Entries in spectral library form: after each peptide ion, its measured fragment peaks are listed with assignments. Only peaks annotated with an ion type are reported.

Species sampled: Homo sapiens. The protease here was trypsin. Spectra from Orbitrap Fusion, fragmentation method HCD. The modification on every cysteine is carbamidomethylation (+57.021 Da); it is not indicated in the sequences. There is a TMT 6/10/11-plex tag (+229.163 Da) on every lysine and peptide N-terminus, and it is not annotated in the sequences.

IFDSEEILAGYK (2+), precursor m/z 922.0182
120.080 12 imm(F)
136.075 9 imm(Y)
203.065 2 internal DS
217.082 2 internal SE
230.169 100 cleaved tag
315.258 22 a1
343.253 28 b1
346.124 3 internal SEE
376.274 28 y1
490.321 7 b2
539.337 9 y2
587.332 3 b3-H2O
596.361 24 y3
605.347 32 b3
667.396 21 y4
692.380 5 b4
780.476 18 y5
821.423 12 b5
950.463 35 b6
1022.600 5 y7
1035.548 4 a7
1063.549 23 b7
1176.630 15 b8
1238.684 10 y9
1247.665 8 b9
1304.687 6 b10
1353.703 4 y10
1500.771 8 y11
Confidence: 99%

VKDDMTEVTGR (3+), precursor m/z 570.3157
158.092 24 y1-NH3
175.119 60 y1
215.113 7 y2-NH3
230.170 100 cleaved tag
232.139 5 y2
301.244 10 a1
316.163 12 y3-NH3
329.238 8 b1
333.188 7 y3
343.751 4 b2++
401.265 32 b3++
432.254 17 y4
458.778 57 b4++
524.298 8 b5++
564.643 5 prec-NH3+++
565.818 8 b6-H2O++
574.821 11 b6++
630.338 5 b7-H2O++
639.343 41 b7++
662.346 9 y6
688.875 6 b8++
690.851 9 y10++
793.383 32 y7
908.413 20 y8
Confidence: 99%